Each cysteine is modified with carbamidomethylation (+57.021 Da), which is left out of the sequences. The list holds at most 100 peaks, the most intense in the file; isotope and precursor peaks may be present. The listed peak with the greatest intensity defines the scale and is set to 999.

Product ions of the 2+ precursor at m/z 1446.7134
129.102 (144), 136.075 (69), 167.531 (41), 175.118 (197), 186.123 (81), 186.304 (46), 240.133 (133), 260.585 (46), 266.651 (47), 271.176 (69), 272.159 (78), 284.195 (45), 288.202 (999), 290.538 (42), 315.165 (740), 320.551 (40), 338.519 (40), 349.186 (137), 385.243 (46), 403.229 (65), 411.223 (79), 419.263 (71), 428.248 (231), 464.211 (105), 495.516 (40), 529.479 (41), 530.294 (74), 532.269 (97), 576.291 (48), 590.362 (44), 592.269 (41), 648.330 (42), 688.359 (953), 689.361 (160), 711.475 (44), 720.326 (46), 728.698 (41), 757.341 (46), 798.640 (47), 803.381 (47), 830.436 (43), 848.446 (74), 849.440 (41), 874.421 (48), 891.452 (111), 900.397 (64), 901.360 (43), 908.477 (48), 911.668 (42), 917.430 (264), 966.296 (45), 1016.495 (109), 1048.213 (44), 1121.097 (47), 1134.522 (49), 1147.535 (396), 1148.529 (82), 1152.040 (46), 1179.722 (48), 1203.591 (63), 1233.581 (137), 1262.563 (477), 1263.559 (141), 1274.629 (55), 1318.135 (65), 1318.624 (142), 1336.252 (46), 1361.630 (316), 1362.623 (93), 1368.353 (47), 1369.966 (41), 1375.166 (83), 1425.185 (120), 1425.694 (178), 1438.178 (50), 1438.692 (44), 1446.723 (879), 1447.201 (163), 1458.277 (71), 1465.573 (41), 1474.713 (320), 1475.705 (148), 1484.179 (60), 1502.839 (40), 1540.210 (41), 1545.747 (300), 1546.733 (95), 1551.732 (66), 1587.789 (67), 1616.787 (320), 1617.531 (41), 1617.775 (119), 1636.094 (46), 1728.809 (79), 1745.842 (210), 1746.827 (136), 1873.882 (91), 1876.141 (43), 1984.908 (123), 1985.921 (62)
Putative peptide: [+43.0058]-TLGLYGKDQQEAALVDMVNDGVEDLR, 0.99
PTMs: carbamylation on the N-terminus | Calculated monoisotopic mass: 2891.3971 Da | Cleavages seen: 20 of 25 | Organism: Homo sapiens | Precursor neutral mass: 2891.412 Da | Residues the ladder does not order: T1-L2, Y5-G6, K7-D8, Q10-E11, G21-V22
Marked peaks:
136.075: imm Y
175.118: y1+
186.123: internal GK
240.133: b2-H2O+
271.176: y2-NH3+
284.195: internal LGL
288.202: y2+
315.165: b3+
349.186: internal YGK
403.229: y3+
428.248: b4+
464.211: internal YGKD
532.269: y4+
648.330: b6+
688.359: y6+
689.361: y6+ iso1
803.381: y7+
874.421: b8-NH3+
891.452: b8+
900.397: y8-NH3+
917.430: y8+
1016.495: y9+
1147.535: y10+
1148.529: y10+ iso1
1262.563: y11+
1263.559: y11+ iso1
1318.135: y24++
1361.630: y12+
1362.623: y12+ iso1
1438.178: parent-NH3++
1438.692: parent-NH3++ iso1
1474.713: y13+
1475.705: y13+ iso1
1545.747: y14+
1616.787: y15+
1728.809: y16-NH3+
1873.882: y17+
1984.908: y18-NH3+
1985.921: y18-NH3+ iso1

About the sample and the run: Sample origin: Homo sapiens. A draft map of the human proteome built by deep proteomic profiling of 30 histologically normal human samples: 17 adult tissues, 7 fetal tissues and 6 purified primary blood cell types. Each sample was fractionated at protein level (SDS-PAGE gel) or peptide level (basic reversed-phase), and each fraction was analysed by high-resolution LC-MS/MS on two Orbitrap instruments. The sample: clinical group: histologically normal; time: fetal; material: testis; extract: basic reversed-phase peptide fractionation; method: basic reversed-phase fractionation, LTQ Orbitrap Elite; fraction: 17. The sample was digested using trypsin. Peptides were fragmented with HCD.